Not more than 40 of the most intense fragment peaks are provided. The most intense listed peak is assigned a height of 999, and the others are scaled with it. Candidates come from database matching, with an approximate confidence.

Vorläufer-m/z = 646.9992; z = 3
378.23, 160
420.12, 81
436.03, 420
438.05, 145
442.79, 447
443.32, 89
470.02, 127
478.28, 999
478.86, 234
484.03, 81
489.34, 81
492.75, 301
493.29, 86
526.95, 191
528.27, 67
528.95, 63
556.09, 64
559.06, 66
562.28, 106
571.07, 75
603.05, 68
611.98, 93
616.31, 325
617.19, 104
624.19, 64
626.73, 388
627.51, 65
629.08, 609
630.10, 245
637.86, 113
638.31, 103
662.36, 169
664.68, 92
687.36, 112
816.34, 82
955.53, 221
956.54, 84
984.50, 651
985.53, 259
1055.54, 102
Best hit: [TMTpro]-ALHEEAPAEAPASADR
Certainty: 99%
Precursor error: -0.5 ppm
Source protein: Aminoglycoside phosphotransferase (KY5_6415c, A0A291QJ02)
Protein positions: 124-139
Order taken from the database: A1-L2, H3-E4, P11-R16
Marked peaks: {"378.23": "b4++", "442.79": "b5++", "478.28": "b6++", "489.34": "b2", "492.75": "y10++", "526.95": "b7++", "528.27": "y11++", "562.28": "b8++", "616.31": "y6", "617.19": "y6 iso1", "626.73": "b9++", "662.36": "b10++", "687.36": "y7", "816.34": "y8", "955.53": "b6", "956.54": "b6 iso1", "984.50": "y10", "985.53": "y10 iso1", "1055.54": "y11"}

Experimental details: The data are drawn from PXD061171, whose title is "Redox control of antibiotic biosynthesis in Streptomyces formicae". The sample derives from Streptomyces formicae. Experimental condition: material: whole-cell biomass; medium: SFM agar; time: 5 days growth. Proteins were proteolysed with trypsin. Note that the data were acquired on Orbitrap Eclipse with CID fragmentation. Fragments were measured at unit resolution, so match them within 0.5 m/z.